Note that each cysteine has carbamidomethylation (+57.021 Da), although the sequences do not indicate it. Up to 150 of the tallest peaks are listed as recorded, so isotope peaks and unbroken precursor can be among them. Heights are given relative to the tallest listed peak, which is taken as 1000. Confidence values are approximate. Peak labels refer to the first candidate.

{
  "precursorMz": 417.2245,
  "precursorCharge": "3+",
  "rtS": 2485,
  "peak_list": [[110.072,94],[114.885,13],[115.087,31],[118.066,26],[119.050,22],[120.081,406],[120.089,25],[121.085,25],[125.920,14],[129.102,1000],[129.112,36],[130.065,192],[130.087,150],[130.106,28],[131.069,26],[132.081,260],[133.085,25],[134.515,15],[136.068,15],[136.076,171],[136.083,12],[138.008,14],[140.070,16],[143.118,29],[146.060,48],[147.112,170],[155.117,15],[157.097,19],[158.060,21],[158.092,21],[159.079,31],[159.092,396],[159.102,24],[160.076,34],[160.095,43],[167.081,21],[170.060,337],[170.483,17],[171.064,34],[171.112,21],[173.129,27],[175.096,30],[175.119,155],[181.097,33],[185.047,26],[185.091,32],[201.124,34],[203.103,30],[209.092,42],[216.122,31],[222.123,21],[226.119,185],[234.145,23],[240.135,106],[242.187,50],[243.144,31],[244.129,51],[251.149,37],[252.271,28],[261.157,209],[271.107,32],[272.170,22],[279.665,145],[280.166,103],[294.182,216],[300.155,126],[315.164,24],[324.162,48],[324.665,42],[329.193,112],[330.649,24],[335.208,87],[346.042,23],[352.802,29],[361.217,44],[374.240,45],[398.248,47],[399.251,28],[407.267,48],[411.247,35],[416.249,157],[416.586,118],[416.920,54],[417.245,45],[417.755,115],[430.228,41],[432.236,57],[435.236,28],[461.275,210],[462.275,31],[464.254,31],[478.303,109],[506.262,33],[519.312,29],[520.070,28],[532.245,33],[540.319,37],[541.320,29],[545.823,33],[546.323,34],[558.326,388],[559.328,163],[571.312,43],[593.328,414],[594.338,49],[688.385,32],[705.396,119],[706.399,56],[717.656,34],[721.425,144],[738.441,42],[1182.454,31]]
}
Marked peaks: 129.102 (y1-H2O); 120.081 (imm F); 159.092 (imm W); 558.326 (y5); 461.275 (y4); 261.157 (y2); 147.112 (y1); 559.328 (y5 isotope); 130.087 (y1-NH3); 279.665 (y5++); 705.396 (y6); 280.166 (y5++ isotope); 706.399 (y6 isotope); 244.129 (y2-NH3); 374.240 (y3); 160.095 (imm W isotope); 540.319 (y5-H2O); 506.262 (int TEKF); 462.275 (y4 isotope); 243.144 (y2-H2O); 121.085 (imm F isotope)
Top hit: WTEKFPSLNK
Match probability: 99%
Modifications: none
Calculated mass: 1248.6503 Da
Error: +1.1 ppm
Intensity explained: 42%
Backbone bonds with an ion: 6 of 9
Organism: Homo sapiens
Order not shown by the fragments: W1-K4

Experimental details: The sample originates from Homo sapiens. These are HCD spectra.